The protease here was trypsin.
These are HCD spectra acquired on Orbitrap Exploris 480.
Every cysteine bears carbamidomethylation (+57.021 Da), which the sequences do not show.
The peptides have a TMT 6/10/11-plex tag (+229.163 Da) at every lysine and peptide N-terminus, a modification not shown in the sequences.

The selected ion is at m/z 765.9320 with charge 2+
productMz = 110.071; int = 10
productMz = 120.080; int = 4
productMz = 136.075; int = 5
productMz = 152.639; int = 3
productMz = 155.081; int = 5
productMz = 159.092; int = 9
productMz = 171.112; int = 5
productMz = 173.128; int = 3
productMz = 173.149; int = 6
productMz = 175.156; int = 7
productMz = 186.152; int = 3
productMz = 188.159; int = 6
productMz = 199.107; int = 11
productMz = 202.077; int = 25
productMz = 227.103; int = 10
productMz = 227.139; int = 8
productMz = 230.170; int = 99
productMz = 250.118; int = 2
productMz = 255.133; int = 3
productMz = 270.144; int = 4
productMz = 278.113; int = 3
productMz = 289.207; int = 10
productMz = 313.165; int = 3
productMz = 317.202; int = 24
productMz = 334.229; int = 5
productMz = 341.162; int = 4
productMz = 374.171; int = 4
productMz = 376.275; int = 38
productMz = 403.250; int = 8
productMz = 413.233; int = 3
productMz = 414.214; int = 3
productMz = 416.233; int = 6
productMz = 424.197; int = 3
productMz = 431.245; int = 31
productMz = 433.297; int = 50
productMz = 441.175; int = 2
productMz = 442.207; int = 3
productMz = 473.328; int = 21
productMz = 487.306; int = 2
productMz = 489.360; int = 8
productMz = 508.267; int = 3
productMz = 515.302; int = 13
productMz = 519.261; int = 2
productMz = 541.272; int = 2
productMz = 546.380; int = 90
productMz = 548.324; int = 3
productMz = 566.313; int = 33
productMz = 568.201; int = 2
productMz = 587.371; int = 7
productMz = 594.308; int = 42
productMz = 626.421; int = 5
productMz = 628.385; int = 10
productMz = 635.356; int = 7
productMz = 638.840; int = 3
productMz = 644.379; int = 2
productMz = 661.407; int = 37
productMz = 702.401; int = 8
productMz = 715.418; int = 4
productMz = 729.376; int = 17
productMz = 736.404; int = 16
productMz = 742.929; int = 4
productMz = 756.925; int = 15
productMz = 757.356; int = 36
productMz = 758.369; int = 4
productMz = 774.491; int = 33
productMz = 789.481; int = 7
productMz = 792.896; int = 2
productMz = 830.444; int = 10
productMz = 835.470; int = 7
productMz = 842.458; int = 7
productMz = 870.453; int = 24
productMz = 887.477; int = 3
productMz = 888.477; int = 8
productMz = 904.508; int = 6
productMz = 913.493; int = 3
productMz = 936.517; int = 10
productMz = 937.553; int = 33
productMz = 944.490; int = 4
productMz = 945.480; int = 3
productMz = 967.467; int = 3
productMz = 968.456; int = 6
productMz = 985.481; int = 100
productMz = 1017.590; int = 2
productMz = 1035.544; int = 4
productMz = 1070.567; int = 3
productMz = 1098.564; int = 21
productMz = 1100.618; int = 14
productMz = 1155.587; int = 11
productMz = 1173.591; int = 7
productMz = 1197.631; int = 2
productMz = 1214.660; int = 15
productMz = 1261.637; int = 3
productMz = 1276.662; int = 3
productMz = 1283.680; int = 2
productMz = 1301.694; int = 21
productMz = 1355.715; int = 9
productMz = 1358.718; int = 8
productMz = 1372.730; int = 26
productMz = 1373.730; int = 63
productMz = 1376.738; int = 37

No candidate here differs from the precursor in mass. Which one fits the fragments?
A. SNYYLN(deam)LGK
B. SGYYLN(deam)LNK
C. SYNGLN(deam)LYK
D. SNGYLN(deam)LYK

Best fit: A
How many b and y ions match? 15 for A, 4 for B, 6 for C and 6 for D.

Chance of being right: 0.99
Fragment annotation: 136.075 [Y immonium], 171.112 [internal LG], 230.170 [intact tag], 250.118 [internal NY-28], 278.113 [internal NY], 289.207 [a_1], 317.202 [b_1], 376.275 [y_1], 403.250 [a_2], 413.233 [b_2-18], 414.214 [b_2-17], 431.245 [b_2], 433.297 [y_2], 441.175 [internal NYY], 546.380 [y_3], 566.313 [a_3], 594.308 [b_3], 644.379 [y_4-17], 661.407 [y_4], 756.925 [precursor-18^2+], 774.491 [y_5], 842.458 [a_5], 870.453 [b_5], 937.553 [y_6], 967.467 [b_6-18], 968.456 [b_6-17], 985.481 [b_6], 1070.567 [a_7], 1098.564 [b_7], 1100.618 [y_7], 1155.587 [b_8], 1197.631 [y_8-17], 1214.660 [y_8]